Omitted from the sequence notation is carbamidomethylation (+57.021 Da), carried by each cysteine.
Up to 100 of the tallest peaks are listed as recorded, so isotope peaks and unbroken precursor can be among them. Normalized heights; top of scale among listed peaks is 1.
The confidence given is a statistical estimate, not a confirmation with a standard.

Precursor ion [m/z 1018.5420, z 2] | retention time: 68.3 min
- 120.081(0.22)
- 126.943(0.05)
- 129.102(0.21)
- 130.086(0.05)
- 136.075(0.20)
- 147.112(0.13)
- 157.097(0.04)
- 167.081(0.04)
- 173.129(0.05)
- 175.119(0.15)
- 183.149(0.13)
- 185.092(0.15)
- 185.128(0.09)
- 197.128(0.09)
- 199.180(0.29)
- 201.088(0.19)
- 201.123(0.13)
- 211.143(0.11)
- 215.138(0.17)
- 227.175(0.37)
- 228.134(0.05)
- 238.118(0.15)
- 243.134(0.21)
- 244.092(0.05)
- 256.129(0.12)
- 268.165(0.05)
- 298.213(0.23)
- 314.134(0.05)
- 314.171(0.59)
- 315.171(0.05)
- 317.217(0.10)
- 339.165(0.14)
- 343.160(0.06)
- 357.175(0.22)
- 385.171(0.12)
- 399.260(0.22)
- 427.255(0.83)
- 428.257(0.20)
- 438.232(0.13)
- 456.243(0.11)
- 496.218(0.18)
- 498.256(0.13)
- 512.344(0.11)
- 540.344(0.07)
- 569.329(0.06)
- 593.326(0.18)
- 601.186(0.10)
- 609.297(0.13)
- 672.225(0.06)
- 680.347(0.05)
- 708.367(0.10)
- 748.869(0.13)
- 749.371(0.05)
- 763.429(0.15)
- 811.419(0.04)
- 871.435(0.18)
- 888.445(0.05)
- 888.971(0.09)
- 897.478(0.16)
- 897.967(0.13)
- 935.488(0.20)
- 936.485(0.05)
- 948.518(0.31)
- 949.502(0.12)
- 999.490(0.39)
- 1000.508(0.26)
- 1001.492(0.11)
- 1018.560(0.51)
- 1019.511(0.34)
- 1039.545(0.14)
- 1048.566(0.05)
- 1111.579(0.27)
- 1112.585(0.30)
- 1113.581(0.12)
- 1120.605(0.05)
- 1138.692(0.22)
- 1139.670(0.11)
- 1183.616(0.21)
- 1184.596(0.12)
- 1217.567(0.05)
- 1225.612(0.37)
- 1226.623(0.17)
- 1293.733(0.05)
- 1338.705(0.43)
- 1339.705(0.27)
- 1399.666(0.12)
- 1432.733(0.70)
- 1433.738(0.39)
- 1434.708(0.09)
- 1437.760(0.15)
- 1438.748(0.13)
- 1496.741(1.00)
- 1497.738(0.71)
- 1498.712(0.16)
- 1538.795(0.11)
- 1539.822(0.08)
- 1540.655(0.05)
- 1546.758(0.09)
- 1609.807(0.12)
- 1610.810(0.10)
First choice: IIAELPSEALGAYVISM[Oxidation]SR, very high, 99%
Modified residues: oxidation on M17 | Calculated mass: 2035.0660 Da | Mass error: +1.7 ppm | Matched intensity: 49% | Bond coverage: 13 of 18 | Neutral mass: 2035.069 Da | Order not shown by the fragments: S7-E8, G11-A12, S16-S18
Interpreted peaks:
ion	m/z
immonium Y	136.08
y1	175.12
a2	199.18
b2	227.18
b3	298.21
internal PSE	314.13
internal IAE	314.17
internal IAE 13C	315.17
internal PSEA	385.17
a4	399.26
b4	427.26
b4 13C	428.26
y4	496.22
internal PSEAL	498.26
a5	512.34
b5	540.34
y5	609.30
y6	708.37
y14++	748.87
y14++ 13C	749.37
y7	871.44
y9-CH4SO	935.49
y9-CH4SO 13C	936.49
y9	999.49
y10	1112.59
y10 13C	1113.58
y11	1183.62
y13	1399.67
y14-CH4SO	1432.73
y14-CH4SO 13C	1433.74
y14	1496.74
y14 13C	1497.74
y15	1609.81
y15 13C	1610.81

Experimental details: Digestion: trypsin. Precursors were fragmented using HCD.